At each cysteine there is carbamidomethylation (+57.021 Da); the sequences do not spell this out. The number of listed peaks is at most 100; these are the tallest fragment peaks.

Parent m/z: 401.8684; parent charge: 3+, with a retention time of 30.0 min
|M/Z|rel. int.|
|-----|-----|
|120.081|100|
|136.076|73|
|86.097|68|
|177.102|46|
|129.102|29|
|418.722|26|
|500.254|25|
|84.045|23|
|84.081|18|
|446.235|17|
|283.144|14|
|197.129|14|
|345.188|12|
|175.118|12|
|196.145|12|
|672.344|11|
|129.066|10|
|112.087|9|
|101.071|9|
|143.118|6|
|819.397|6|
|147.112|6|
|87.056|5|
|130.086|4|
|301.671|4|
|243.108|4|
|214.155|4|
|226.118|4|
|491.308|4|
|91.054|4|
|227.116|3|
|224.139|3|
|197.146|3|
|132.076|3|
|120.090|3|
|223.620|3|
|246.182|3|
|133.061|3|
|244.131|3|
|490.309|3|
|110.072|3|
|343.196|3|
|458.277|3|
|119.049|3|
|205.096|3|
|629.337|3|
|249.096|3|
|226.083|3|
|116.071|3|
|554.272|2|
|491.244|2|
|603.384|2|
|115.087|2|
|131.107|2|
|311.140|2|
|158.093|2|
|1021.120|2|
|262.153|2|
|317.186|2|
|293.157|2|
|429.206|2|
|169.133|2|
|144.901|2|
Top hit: GFYFSRPSSR (99%)
Mods: none; Elemental formula: C55H78N16O15; Precursor error: +0.1 ppm; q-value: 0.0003; From protein: Insulin-like growth factor 2 (Igf2, P01346); Observed mass: 1202.583 Da; Order not shown by the fragments: G1-F2, P7-S8
Peak identities:
  175.118 y1
  262.153 y2
  446.235 y4
  223.620 y4++
  301.671 y5++
  345.188 y6++
  418.722 y7++
  500.254 y8++
  205.096 b2
  158.093 y1-NH3
  429.206 y4-NH3
  293.157 y5-NH3++
  672.344 y6-NH3
  491.244 y8-H2O++
  177.102 a2
  283.144 internal-FY-CO
  311.140 internal-FY
  554.272 internal-YFSR
  112.087 Imm-R-NH3
  120.081 Imm-F
  136.076 Imm-Y

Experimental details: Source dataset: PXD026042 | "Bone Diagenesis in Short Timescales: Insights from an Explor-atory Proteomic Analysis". The sample derives from Rattus rattus. Bone decalcified in 10% formic acid; the insoluble pellet was extracted with guanidine hydrochloride, buffer-exchanged, reduced, alkylated, trypsin-digested and C18-desalted; nanoLC-MS/MS on a Q Exactive Plus with a top-10 DDA method. Experimental condition: material: limb bone; extract: acid-insoluble guanidine hydrochloride extract. For digestion, trypsin was used.